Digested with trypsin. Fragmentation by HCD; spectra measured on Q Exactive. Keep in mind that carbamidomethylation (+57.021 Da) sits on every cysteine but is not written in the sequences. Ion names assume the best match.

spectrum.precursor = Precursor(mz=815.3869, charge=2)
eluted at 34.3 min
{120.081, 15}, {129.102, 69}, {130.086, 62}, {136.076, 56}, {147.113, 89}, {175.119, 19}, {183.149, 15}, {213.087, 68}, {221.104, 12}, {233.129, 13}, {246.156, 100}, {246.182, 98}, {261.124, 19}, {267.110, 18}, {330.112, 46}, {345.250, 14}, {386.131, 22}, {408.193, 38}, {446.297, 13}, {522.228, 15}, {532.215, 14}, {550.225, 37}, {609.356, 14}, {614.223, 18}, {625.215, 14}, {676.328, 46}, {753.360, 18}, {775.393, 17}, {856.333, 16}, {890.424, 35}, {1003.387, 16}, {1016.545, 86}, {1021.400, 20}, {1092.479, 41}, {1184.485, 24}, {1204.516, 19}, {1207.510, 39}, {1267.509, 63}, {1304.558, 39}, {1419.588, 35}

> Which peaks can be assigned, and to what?
m/z 147.113: y1
m/z 246.182: y2
m/z 345.250: y3
m/z 446.297: y4
m/z 609.356: y5
m/z 1016.545: y8
m/z 614.223: b5
m/z 1021.400: b8
m/z 129.102: y1-H2O
m/z 130.086: y1-NH3
m/z 330.112: b3-H2O
m/z 550.225: b5-CH4SO
m/z 856.333: b7-H2O
m/z 1267.509: b10-H2O
m/z 233.129: int(PY-CO)
m/z 261.124: int(PY)
m/z 267.110: int(EH)
m/z 408.193: int(PYF)
m/z 120.081: imm. F
m/z 136.076: imm. Y

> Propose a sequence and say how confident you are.
1) EAM[+15.9949]EHPYFYTVVK	99%

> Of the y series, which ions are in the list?
y1, y2, y3, y4, y5 and y8.

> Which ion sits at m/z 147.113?
m/z 147.113 is labelled y1, which refers to the last residue (K), charge 1+.

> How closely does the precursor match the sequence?
m/z calculated: 815.3845. Resulting error: +2.9 ppm.

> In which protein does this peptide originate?
Casein kinase II subunit alpha (CSNK2A1, P68400), residues 317 to 329; it is shared, with other genes numbering 1.